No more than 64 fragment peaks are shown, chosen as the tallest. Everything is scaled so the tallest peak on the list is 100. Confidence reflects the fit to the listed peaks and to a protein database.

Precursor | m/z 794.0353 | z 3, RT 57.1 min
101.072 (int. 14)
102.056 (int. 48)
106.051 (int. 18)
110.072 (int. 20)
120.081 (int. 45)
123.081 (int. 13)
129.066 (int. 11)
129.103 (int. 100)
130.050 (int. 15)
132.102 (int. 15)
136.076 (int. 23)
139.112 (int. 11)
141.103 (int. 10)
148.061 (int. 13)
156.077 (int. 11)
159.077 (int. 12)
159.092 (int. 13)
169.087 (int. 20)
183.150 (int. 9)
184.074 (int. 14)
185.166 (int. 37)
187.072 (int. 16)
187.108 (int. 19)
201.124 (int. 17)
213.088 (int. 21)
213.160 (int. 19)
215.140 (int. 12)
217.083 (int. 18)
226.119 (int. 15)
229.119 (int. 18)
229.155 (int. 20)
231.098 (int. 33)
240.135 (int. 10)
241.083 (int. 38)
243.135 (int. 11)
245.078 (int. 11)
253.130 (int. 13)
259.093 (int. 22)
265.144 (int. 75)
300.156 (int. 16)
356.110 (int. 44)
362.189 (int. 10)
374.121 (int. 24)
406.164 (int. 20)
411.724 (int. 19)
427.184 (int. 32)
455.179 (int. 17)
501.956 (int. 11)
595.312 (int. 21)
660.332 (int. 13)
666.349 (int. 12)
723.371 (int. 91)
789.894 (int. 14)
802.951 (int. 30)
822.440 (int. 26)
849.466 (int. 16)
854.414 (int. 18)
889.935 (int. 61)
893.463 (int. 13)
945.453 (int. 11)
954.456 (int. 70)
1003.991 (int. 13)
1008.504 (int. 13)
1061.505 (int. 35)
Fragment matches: 101.07 = internal GA-CO | 102.06 = a1 | 110.07 = imm. H | 129.07 = internal GA | 156.08 = y1 | 159.08 = internal GE-CO | 159.09 = imm. W | 187.07 = internal GE | 201.12 = internal VE-CO | 217.08 = internal ED-CO | 229.12 = internal VE | 231.10 = a2 | 241.08 = b2-H2O | 245.08 = internal ED | 253.13 = y2 | 259.09 = b2 | 300.16 = internal VEA | 356.11 = b3-H2O | 362.19 = y6^2+ | 374.12 = b3 | 411.72 = y7^2+ | 455.18 = b4-H2O | 595.31 = y4 | 666.35 = y5 | 723.37 = y6 | 789.89 = y14^2+ | 822.44 = y7 | 854.41 = y15^2+ | 889.94 = y16^2+ | 945.45 = y17-H2O^2+ | 954.46 = y17^2+ | 1003.99 = y18^2+ | 1008.50 = y9 | 1061.51 = y19^2+
Ranked matches: {"EEDVEAEERGDLGEVGAWRPH": "99%"}
Modifications: none
Calculated monoisotopic mass: 2379.0727 Da
Error: +4.8 ppm
Matched intensity: 55%
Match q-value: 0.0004
Measured neutral mass: 2379.084 Da

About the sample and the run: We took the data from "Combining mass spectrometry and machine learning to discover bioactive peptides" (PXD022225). The sample derives from Mus musculus. Peptidome map of seven metabolically active mouse tissues (liver, muscle, ileum, brain, pancreas, epididymal and subcutaneous fat) from four diabetes-research mouse groups: leptin receptor-deficient db/db versus db/+ on C57BL/KS, and C57BL/6J on low-fat versus high-fat diet, with 12 animals per group. The data were used to train a machine learning model that ranks candidate bioactive peptides, some of which were then tested for function. Experimental condition: material: brain; strain: C57BL/KS; genotype: Lepr db/+; health: lean control; time: age 15 weeks. These are peptides measured without any protease digest. The fragmentation method was HCD.